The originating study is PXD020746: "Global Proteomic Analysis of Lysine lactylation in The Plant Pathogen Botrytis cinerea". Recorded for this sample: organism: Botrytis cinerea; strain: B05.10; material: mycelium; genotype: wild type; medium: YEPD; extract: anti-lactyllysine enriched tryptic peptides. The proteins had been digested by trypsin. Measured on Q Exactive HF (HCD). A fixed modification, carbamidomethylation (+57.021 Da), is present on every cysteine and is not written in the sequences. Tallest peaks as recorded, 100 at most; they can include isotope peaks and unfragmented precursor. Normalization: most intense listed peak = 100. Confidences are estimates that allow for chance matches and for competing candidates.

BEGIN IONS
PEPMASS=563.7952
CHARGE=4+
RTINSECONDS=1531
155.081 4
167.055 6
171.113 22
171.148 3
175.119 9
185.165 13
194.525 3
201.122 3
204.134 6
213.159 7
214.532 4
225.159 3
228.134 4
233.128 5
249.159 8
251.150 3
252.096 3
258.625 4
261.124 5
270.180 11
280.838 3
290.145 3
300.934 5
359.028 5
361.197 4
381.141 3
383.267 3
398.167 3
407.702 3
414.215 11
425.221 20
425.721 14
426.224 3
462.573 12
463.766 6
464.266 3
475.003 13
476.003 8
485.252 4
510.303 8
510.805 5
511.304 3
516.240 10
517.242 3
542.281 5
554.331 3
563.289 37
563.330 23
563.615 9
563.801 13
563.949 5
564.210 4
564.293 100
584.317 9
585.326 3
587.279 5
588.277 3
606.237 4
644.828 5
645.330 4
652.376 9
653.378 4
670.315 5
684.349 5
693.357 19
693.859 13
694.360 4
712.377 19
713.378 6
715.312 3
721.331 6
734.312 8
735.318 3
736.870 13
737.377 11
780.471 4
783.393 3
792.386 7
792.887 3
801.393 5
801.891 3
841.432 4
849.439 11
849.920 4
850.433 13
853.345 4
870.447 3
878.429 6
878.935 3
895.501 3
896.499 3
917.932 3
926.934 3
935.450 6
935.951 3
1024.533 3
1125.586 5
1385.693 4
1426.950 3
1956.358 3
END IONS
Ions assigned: 204.134 -> y2 | 652.376 -> y5 | 780.471 -> y6 | 895.501 -> y7 | 1024.533 -> y8 | 1125.586 -> y9 | 644.828 -> y10^2 | 1385.693 -> y11 | 693.357 -> y11^2 | 462.573 -> y11^3 | 736.870 -> y12^2 | 801.393 -> y13^2 | 849.920 -> y14^2 | 878.429 -> y15^2 | 935.450 -> y16^2 | 171.113 -> b2 | 270.180 -> b3 | 383.267 -> b4 | 554.331 -> b6 | 684.349 -> y11-H2O^2 | 926.934 -> y16-NH3^2 | 849.439 -> b9-H2O | 850.433 -> b9-NH3 | 792.386 -> b15-NH3^2 | 398.167 -> int. NGPE | 606.237 -> int. PYTED | 645.330 -> y10^2 iso1 | 653.378 -> y5 iso1 | 693.859 -> y11^2 iso1 | 694.360 -> y11^2 iso2 | 737.377 -> y12^2 iso1 | 792.887 -> b15-NH3^2 iso1 | 801.891 -> y13^2 iso1 | 878.935 -> y15^2 iso1 | 896.499 -> y7 iso1 | 935.951 -> y16^2 iso1
Candidates, best first:
1. AVVINGPESPYTEDKPK(+86.04)HGK	highly likely
Chemical formula: C100H158N26O33
Calculated mass: 2251.1485 Da
Explained intensity: 32%
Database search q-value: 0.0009
Neutral mass: 2251.152 Da
Order taken from the database: A1-V2, P16-H18, G19-K20